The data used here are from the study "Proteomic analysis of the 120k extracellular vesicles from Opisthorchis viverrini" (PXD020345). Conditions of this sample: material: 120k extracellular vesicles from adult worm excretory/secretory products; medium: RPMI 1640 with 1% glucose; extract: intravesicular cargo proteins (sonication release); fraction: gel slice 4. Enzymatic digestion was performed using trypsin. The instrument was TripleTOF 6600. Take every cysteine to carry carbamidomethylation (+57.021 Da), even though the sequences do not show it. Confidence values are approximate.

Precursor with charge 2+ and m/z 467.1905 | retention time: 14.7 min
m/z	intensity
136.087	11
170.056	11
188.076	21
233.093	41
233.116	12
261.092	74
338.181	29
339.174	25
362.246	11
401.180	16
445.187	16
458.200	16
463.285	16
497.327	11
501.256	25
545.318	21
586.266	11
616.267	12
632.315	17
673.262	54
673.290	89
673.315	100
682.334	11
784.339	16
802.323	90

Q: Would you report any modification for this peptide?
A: No modification to report.

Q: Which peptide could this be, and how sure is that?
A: MEGDYYR
Certainty: 99%

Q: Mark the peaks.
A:
802.323 → y6
673.290 → y5
261.092 → b2
233.093 → a2
338.181 → y2
501.256 → y3
458.200 → prec-H2O²⁺
784.339 → y6-H2O
616.267 → y4

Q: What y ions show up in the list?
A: y2, y3, y4, y5 and y6.